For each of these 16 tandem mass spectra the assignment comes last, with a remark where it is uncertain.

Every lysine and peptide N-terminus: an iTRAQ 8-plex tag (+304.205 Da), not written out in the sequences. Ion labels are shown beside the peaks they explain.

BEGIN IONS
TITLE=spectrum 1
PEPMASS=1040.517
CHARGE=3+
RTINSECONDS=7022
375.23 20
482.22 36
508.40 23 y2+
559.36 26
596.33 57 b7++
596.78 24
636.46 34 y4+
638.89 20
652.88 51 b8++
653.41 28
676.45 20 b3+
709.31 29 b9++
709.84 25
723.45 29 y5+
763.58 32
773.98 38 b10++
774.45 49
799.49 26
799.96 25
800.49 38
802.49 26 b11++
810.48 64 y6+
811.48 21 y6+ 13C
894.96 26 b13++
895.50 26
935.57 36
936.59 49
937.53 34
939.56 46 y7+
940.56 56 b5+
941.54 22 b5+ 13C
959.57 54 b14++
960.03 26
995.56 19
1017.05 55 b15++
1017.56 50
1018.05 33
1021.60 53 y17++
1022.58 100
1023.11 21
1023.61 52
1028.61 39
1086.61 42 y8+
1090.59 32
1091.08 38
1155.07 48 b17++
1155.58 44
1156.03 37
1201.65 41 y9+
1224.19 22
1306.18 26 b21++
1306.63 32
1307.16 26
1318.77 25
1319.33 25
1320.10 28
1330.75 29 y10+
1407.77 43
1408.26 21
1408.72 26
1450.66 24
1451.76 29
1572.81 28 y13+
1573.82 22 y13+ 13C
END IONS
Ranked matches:
  EIETYHNLLEGGQEDFESSGAGK with an M+1 precursor, 80%
  EIETYHNLLEGGQ(deam)EDFESSGAGK, 5%
The extra dalton could be deamidation or an isotope peak.

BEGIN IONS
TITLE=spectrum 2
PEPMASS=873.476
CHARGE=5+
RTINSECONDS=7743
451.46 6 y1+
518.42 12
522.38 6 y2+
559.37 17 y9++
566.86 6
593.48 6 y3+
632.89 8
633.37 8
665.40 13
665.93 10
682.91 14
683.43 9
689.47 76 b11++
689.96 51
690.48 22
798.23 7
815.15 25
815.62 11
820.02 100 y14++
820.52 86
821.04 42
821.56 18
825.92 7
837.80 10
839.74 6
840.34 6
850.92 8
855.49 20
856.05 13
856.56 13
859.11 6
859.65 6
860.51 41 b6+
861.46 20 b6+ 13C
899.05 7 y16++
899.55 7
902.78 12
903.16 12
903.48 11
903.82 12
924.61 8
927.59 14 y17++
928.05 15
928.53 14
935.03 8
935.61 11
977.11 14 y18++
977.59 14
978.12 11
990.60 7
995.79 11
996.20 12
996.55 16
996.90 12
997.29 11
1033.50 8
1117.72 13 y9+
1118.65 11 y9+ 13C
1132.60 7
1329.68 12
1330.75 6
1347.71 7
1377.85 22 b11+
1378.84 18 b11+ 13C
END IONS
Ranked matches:
  ASPATQPPPLLPPSNPGPDATVVGSAPTPLLPPSATAAAK with an M+1 precursor, 55%
  ASPATQPPPLLPPSN(deam)PGPDATVVGSAPTPLLPPSATAAAK, 30%
  ASPATQ(deam)PPPLLPPSNPGPDATVVGSAPTPLLPPSATAAAK, 5%
The extra dalton could be deamidation or an isotope peak.

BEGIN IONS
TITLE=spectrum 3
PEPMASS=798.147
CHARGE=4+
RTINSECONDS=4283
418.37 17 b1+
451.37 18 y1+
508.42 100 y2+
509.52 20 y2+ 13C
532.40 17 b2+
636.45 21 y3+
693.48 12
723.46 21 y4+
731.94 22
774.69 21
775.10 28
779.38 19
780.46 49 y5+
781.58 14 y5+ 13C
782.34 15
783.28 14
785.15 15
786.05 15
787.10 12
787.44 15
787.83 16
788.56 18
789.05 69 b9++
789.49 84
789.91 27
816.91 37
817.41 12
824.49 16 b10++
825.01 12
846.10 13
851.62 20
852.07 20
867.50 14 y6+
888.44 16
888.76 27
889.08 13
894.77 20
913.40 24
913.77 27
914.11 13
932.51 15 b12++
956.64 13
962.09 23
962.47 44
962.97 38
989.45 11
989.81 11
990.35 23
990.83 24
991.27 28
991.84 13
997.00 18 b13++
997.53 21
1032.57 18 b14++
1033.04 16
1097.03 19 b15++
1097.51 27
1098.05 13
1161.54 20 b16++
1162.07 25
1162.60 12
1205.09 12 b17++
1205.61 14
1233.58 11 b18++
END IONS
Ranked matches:
  LNPNKDNDGASEEAEESGSQGK with an M+1 precursor, 60%
  LNPNKDN(deam)DGASEEAEESGSQGK, 10%
  LNPN(deam)KDNDGASEEAEESGSQGK, 10%

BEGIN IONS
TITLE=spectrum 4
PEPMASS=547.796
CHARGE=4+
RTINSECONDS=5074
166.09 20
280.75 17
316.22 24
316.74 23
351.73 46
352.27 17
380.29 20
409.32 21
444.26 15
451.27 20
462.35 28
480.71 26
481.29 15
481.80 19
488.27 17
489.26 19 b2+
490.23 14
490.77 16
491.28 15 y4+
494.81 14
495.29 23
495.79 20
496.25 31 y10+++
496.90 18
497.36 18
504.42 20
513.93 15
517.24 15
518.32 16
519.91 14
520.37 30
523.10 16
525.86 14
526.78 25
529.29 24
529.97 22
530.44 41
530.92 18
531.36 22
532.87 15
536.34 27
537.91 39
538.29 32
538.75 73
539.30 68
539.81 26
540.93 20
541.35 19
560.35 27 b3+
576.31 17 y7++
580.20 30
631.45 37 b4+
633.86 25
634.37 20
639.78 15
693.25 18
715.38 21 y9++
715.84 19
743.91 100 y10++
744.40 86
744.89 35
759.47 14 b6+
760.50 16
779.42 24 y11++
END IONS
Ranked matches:
  ALAAAGYDVEKN(deam)NSR, 65%
  ALAAAGYDVEKNN(deam)SR, 30%
Positional isomers that this scan does not fully resolve.

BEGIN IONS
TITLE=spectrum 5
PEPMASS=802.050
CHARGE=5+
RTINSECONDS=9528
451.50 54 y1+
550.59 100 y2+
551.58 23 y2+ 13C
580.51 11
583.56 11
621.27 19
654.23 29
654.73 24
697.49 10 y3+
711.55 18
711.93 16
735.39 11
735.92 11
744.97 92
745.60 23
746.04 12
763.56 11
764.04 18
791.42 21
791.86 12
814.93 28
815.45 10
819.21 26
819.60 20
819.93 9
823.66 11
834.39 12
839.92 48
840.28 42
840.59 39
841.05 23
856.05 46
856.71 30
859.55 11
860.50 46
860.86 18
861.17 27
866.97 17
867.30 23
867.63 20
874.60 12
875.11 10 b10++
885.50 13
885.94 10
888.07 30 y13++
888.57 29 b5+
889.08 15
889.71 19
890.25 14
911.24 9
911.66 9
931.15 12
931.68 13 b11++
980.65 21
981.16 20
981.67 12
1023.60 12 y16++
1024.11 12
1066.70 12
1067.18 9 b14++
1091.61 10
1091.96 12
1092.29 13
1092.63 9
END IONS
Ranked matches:
  N(deam)IILEEGKEILVGDVGQTVDDPYTTFVK, 45%
  NIILEEGKEILVGDVGQTVDDPYTTFVK with an M+1 precursor, 35%
The extra dalton could be deamidation or an isotope peak.

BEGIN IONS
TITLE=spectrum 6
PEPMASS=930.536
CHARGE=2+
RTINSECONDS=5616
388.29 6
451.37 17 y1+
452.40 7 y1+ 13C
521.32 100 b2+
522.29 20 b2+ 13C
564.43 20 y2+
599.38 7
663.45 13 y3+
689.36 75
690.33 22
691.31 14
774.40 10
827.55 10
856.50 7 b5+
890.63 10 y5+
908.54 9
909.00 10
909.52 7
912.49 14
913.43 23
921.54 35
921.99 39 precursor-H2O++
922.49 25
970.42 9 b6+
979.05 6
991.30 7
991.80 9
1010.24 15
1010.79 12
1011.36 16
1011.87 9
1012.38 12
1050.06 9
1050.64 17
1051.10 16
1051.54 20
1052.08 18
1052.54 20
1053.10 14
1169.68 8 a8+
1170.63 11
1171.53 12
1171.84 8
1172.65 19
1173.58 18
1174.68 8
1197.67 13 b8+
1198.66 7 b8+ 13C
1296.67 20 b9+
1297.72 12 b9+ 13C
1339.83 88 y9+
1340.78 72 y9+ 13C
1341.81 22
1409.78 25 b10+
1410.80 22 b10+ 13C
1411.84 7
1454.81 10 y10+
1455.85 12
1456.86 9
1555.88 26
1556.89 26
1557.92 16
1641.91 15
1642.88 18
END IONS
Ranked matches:
  TN(deam)STFNQVVLK, 98%
Formula: C69[13C]14H138N20[15N]2O25

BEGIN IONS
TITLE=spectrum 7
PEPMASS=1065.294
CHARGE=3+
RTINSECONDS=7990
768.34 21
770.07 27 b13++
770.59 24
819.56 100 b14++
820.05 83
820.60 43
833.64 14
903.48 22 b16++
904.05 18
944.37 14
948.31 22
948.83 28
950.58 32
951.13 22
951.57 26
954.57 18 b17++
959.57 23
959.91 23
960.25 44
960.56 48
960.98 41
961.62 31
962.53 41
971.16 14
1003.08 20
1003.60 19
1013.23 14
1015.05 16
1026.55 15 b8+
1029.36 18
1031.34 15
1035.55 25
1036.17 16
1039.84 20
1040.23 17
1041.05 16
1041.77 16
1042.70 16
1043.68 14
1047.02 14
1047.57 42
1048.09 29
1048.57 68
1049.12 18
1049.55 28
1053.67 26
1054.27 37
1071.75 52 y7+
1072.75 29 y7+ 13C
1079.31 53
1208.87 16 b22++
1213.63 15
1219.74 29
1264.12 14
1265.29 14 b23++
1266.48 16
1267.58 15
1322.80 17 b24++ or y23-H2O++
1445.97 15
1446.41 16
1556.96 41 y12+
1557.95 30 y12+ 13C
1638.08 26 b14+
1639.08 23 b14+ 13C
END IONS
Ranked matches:
  GVAGALRPLLQSAVPATSEPPVLDVK, 45%

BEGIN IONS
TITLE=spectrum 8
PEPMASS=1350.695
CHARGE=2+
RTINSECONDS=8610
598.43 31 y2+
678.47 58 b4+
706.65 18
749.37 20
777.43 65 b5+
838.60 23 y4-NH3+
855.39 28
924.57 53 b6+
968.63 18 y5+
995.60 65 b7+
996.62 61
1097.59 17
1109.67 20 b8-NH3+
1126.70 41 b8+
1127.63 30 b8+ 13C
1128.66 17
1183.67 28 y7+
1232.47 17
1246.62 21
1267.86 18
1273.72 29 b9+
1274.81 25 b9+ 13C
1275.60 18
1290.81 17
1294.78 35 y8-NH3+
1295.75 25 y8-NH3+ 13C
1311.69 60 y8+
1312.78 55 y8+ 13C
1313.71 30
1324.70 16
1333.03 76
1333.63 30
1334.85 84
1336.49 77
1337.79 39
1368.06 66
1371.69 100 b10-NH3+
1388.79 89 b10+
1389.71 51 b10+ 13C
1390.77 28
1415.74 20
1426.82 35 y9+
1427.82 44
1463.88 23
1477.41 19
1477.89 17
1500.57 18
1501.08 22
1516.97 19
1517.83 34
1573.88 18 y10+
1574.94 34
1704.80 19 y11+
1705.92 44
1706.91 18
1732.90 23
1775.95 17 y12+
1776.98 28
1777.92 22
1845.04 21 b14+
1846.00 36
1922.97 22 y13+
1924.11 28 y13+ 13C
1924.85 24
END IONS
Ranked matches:
  ATSNVFAMFDQSQIQEFK with an M+1 precursor, 60%
  ATSNVFAMFDQ(deam)SQIQEFK, 15%
  ATSNVFAMFDQSQ(deam)IQEFK, 15%

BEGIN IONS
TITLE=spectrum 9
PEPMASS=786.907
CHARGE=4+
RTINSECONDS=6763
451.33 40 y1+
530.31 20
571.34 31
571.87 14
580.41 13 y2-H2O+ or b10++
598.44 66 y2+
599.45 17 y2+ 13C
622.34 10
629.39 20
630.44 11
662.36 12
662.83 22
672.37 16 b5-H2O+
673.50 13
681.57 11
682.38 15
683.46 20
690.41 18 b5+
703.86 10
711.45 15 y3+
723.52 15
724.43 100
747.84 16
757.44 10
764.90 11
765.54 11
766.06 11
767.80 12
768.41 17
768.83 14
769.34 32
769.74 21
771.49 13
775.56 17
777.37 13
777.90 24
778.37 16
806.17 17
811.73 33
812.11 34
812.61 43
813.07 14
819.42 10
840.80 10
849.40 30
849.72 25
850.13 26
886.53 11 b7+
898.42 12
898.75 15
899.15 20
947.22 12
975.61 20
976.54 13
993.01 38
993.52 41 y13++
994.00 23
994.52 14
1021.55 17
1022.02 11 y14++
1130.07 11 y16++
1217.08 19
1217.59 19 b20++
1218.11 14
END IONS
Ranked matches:
  LASGGPVDTGPEYQQ(deam)EVDRELFK, 25%
  LASGGPVDTGPEYQ(deam)QEVDRELFK, 20%
  LASGGPVDTGPEYQQEVDRELFK with an M+1 precursor, 15%
  LASGGPVDTGPEYQQEVDR(cit)ELFK, 15%

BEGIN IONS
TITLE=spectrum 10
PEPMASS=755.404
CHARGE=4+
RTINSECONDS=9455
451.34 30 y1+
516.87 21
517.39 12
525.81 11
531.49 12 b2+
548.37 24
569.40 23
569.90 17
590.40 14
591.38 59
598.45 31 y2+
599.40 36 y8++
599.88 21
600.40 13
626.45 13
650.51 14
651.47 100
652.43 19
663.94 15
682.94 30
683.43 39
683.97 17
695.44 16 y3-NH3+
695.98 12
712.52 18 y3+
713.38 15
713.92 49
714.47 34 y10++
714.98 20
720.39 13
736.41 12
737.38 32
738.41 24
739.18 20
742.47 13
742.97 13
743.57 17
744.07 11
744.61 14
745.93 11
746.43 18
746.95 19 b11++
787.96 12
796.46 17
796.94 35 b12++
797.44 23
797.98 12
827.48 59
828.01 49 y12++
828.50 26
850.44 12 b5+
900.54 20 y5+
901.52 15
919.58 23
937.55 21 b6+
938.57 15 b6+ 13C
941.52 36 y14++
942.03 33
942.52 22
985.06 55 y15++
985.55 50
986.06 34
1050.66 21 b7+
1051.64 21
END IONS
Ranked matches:
  LLDFGSLSNLQVTQ(deam)PTVGMNFK, 35%
  LLDFGSLSNLQVTQPTVGMN(deam)FK, 30%
  LLDFGSLSNLQVTQPTVGMNFK with an M+1 precursor, 15%
  LLDFGSLSN(deam)LQVTQPTVGMNFK, 5%

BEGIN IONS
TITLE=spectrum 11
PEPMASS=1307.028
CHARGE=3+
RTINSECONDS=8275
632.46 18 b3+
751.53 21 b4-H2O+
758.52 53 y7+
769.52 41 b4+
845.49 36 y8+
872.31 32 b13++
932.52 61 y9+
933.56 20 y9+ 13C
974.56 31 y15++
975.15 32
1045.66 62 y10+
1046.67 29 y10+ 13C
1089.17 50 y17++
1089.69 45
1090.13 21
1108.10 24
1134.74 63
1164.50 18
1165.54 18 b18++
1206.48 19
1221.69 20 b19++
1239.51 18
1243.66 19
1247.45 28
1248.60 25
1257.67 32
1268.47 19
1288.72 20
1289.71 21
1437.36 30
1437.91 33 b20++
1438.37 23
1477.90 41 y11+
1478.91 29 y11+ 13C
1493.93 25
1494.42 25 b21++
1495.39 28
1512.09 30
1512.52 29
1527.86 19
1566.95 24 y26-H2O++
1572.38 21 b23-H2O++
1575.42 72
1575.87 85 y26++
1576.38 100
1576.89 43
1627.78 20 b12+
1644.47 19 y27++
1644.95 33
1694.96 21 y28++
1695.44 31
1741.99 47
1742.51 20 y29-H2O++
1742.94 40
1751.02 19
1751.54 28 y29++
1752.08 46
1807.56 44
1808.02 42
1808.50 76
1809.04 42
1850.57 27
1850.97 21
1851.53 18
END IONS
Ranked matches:
  IITHPNFN(deam)GNTLDNDIMLIKLSSPATLNSR, 50%
  IITHPNFNGNTLDNDIMLIKLSSPATLNSR with an M+1 precursor, 10%
  IITHPNFNGN(deam)TLDNDIMLIKLSSPATLNSR, 10%
  IITHPN(deam)FNGNTLDNDIMLIKLSSPATLNSR, 10%

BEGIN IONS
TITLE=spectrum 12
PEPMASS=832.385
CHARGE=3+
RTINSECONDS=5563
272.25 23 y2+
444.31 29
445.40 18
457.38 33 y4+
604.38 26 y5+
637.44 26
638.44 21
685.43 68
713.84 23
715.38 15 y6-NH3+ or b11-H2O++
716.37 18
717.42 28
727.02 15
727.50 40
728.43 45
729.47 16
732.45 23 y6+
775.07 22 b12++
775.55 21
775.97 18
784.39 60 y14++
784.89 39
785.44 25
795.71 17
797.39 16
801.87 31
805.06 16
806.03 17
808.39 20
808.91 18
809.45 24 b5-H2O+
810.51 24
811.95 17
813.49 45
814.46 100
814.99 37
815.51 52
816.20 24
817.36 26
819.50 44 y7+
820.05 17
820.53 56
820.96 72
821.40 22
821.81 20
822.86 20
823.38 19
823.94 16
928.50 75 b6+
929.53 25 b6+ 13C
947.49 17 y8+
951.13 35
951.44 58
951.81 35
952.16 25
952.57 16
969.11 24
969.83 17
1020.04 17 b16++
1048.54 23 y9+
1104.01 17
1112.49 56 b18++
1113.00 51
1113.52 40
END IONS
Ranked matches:
  SSFSNTPN(deam)SGYTQSQFNAPR, 35%

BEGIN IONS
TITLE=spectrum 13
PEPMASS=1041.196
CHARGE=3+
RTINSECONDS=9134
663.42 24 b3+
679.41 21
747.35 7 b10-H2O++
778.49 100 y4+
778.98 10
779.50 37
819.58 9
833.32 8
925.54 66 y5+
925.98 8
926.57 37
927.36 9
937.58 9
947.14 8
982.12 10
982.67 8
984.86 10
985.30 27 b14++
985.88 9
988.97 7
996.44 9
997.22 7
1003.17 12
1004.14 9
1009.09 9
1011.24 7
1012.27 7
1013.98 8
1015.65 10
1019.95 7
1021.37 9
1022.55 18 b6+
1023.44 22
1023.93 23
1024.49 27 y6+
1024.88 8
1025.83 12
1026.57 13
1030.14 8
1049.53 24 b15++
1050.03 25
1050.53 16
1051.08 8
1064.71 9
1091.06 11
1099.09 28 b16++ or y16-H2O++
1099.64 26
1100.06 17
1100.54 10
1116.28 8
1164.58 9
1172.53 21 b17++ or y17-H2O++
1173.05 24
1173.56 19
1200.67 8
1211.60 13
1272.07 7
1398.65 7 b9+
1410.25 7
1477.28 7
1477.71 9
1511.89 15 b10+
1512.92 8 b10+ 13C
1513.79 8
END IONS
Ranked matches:
  NMIPFDQM(ox)TIDDLNEVFPETK, 70%
  NM(ox)IPFDQMTIDDLNEVFPETK, 20%
Positional isomers that this scan does not fully resolve.

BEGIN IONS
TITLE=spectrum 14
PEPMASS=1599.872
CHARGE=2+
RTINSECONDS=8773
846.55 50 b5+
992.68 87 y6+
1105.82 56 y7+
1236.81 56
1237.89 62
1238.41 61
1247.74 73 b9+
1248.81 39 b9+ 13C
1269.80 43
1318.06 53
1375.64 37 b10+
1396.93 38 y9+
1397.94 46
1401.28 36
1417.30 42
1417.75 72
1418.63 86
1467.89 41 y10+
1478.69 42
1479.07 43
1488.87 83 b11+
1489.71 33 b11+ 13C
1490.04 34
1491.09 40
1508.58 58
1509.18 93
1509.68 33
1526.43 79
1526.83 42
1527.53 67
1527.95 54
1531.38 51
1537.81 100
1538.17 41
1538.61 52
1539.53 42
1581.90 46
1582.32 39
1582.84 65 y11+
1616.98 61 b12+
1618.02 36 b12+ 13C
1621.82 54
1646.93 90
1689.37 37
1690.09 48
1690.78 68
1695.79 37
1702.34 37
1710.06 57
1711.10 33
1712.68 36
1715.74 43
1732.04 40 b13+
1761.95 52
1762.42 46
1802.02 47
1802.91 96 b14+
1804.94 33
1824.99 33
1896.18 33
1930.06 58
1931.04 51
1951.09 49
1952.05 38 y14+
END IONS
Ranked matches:
  IITITGTQDQIQN(deam)AQYLLQNSVK, 45%
  IITITGTQDQIQ(deam)NAQYLLQNSVK, 15%
  IITITGTQDQIQNAQYLLQNSVK with an M+1 precursor, 10%
  IITITGTQDQ(deam)IQNAQYLLQNSVK, 5%

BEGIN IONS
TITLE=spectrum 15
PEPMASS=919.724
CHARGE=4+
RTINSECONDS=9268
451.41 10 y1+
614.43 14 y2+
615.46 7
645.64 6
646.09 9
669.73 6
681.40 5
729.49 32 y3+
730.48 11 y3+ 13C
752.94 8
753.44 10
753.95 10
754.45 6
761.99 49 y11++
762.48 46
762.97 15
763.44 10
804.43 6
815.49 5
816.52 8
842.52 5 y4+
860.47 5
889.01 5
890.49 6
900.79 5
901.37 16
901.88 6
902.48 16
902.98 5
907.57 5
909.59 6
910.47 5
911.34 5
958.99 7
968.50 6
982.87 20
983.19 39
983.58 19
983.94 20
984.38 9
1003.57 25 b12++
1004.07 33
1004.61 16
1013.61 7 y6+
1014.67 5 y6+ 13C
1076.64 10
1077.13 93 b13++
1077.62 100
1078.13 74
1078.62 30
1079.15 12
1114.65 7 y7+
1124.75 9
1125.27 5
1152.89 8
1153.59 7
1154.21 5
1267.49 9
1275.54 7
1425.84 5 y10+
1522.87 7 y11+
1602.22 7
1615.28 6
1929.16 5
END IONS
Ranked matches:
  FSKEEIDQMFAAFPPDVTGNLDYK with an M+1 precursor, 55%
  FSKEEIDQ(deam)MFAAFPPDVTGNLDYK, 30%
The extra dalton could be deamidation or an isotope peak.

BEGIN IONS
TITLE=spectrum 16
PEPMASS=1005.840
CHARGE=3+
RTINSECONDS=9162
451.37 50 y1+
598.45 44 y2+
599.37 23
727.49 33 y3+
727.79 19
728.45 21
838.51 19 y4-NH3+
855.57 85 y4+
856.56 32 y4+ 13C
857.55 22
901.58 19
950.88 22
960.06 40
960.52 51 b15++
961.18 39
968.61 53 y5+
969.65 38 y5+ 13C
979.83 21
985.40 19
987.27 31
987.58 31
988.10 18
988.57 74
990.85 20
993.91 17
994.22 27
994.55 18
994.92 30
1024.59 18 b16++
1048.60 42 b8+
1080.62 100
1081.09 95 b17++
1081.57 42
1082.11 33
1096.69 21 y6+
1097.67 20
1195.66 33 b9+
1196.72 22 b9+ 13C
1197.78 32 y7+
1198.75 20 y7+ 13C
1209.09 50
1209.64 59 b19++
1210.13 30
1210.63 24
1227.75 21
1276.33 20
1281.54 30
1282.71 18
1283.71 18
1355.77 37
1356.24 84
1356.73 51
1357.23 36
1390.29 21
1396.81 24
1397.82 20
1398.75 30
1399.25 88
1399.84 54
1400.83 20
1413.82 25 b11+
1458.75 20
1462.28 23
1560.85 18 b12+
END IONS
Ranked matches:
  LEGGSSNVFSMFEQ(deam)TQIQEFK, 50%
  LEGGSSNVFSMFEQTQ(deam)IQEFK, 30%
  LEGGSSNVFSMFEQTQIQEFK with an M+1 precursor, 15%

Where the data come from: The material is from Rattus norvegicus. Conditions of this sample: strain: Sprague Dawley; material: primary neonatal cardiomyocytes; treatment: anti-Flag immunoprecipitation; medium: DMEM/F12 with 10% fetal bovine serum; mixed conditions: 3 Flag-MEF2A transfected and 3 non-transfected control IPs. Peptides were produced with trypsin as the protease. Peptides were fragmented with CID and the spectra were recorded on Orbitrap Fusion. Expect fragment mass errors of up to 0.5 m/z.